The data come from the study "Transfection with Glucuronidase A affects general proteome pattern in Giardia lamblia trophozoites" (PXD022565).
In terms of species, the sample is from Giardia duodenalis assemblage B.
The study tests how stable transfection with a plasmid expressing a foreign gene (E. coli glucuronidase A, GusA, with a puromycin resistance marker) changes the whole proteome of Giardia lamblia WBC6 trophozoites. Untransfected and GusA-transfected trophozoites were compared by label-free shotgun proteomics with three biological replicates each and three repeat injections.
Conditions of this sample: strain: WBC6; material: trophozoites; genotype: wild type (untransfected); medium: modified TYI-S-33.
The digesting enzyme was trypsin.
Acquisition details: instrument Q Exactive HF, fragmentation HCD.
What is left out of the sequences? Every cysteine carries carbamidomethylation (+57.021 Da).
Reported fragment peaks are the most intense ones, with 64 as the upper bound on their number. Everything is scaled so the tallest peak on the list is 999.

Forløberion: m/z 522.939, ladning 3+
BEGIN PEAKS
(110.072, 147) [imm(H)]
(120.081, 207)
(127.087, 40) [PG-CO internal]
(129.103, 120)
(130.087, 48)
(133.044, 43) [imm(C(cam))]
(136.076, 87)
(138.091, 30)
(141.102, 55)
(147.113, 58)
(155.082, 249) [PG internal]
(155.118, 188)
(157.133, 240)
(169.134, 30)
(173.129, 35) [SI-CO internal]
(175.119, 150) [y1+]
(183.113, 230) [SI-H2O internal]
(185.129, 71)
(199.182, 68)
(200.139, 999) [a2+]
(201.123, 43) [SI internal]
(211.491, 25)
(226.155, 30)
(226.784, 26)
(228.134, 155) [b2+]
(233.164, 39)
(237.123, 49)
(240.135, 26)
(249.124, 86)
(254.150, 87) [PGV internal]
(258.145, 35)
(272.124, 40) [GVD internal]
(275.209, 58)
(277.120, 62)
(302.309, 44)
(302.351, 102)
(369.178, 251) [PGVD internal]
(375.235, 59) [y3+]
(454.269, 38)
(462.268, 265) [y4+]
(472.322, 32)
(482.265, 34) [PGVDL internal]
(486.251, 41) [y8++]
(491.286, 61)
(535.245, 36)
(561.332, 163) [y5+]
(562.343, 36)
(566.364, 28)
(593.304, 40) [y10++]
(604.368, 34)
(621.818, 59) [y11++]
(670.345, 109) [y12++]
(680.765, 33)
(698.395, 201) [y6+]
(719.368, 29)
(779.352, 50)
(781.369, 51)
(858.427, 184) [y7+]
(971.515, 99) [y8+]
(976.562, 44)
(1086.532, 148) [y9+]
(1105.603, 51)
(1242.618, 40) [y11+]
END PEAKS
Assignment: NLPGVDLCHVSSIR
Certainty: 0.50
Alternatives: NIPGVDLCHVSSIR, 0.50
Observed mass: 1565.795 Da